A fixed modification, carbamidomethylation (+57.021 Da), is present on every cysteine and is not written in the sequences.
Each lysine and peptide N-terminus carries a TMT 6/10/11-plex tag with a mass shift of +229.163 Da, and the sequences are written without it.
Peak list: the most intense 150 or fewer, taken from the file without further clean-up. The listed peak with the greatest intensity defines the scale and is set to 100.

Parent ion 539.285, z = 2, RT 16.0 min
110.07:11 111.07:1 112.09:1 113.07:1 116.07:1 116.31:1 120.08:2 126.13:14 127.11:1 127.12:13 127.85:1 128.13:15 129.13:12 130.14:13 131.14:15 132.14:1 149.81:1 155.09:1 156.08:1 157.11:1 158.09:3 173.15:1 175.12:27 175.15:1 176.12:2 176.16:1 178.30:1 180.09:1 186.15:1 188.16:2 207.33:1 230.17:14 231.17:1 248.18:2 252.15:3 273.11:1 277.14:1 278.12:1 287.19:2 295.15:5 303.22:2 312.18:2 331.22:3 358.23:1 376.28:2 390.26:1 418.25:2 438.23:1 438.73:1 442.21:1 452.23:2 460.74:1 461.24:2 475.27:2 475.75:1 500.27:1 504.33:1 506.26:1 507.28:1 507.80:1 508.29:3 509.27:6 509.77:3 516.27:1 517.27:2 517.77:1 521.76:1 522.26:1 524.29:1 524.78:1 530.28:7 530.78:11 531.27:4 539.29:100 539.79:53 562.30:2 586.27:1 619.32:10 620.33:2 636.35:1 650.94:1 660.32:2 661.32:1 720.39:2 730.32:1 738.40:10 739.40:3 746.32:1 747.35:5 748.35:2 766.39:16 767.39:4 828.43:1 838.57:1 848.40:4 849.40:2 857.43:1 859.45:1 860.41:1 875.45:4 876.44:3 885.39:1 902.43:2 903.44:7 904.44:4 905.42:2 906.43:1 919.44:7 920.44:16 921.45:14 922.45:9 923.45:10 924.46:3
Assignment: TSGSGFHR [confident, 99%]
Elemental formula: C43[13C]4H73N14[15N]O14; Calculated monoisotopic mass: 1076.5566 Da; Intensity explained: 75%; Cleavages seen: 7 of 7; Neutral mass: 1076.555 Da; Residues whose order the peaks leave open: none
Assignments:
110.07  imm(H)
111.07  imm(H) 13C
112.09  imm(R-NH3)
120.08  imm(F)
126.13  reporter
127.12  reporter
128.13  reporter
129.13  reporter
130.14  reporter
131.14  reporter
132.14  reporter 13C
157.11  y1-H2O
158.09  y1-NH3
175.12  y1
176.12  y1 13C
230.17  intact tag
231.17  intact tag 13C
295.15  y2-NH3
303.22  a1
312.18  y2
331.22  b1
390.26  a2
418.25  b2
452.23  b7^2
475.27  b3
516.27  y4
530.28  precursor-H2O^2
530.78  precursor-NH3^2
531.27  precursor-NH3^2 13C
539.29  precursor^2
539.79  precursor^2 13C
562.30  b4
586.27  y5-NH3
619.32  b5
620.33  b5 13C
660.32  y6
661.32  y6 13C
730.32  y7-NH3
738.40  a6
739.40  a6 13C
747.35  y7
748.35  y7 13C
766.39  b6
767.39  b6 13C
875.45  a7
903.44  b7
904.44  b7 13C

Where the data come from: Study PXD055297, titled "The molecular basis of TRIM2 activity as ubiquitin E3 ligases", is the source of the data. Species listed for the study: Homo sapiens and Mus musculus. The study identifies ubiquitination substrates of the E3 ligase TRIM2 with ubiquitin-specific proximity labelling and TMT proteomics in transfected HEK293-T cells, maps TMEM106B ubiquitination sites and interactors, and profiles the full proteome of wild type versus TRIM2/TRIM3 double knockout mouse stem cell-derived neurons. Lysis, reduction/alkylation, SP3 trypsin digestion, TMT isobaric labelling, pooling, offline high pH reversed-phase fractionation; nanoLC C18 with DDA on Orbitrap Fusion Lumos, positive mode. The sample: method: TMT isobaric labelling, high pH reversed-phase fractionation, nanoLC-MS/MS DDA; fraction: fraction 7. enzyme=trypsin. Method used for fragmentation: HCD.